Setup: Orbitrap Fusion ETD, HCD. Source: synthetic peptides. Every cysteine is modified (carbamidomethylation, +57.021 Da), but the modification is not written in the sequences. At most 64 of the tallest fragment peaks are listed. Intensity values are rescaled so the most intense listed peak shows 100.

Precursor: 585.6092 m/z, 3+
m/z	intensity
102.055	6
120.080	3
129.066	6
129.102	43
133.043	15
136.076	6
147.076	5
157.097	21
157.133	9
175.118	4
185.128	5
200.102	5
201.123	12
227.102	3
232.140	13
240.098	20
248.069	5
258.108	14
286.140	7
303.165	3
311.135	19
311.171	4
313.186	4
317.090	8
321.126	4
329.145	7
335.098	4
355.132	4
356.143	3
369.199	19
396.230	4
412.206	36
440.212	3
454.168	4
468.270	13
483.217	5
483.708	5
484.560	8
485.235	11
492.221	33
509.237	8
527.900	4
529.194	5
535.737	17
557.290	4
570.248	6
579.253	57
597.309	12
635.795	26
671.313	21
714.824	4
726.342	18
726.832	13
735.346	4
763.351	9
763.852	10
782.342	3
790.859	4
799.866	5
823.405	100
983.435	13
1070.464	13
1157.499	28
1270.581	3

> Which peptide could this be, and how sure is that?
GVEQAISSCPEEVHGR (prob. 0.99)

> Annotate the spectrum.
- imm E, 102.055
- a2, 129.102
- imm C(cam), 133.043
- b2, 157.097
- internal-AI-CO, 157.133
- y1, 175.118
- internal-AI, 185.128
- internal-QA, 200.102
- internal-IS, 201.123
- internal-PE, 227.102
- y2, 232.140
- internal-EQ-H2O, 240.098
- internal-SC, 248.069
- internal-EQ, 258.108
- b3, 286.140
- internal-EQA-H2O, 311.135
- internal-QAI, 313.186
- internal-SSC-H2O, 317.090
- internal-EQA, 329.145
- internal-SSC, 335.098
- internal-PEE, 356.143
- y3, 369.199
- y7²⁺, 412.206
- y4, 468.270
- y8-H2O²⁺, 483.217
- y8-NH3²⁺, 483.708
- b5, 485.235
- y8²⁺, 492.221
- y9²⁺, 535.737
- y10-H2O²⁺, 570.248
- y10²⁺, 579.253
- y5, 597.309
- y11²⁺, 635.795
- y12²⁺, 671.313
- y13-NH3²⁺, 726.832
- y13²⁺, 735.346
- b15-NH3²⁺, 782.342
- b15²⁺, 790.859
- y14²⁺, 799.866
- y7, 823.405
- y8, 983.435
- y9, 1070.464
- y10, 1157.499
- y11, 1270.581

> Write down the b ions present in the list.
b2, b3, b5 and b15.

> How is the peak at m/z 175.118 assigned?
m/z 175.118 represents y1, namely the last residue (R), charge 1+.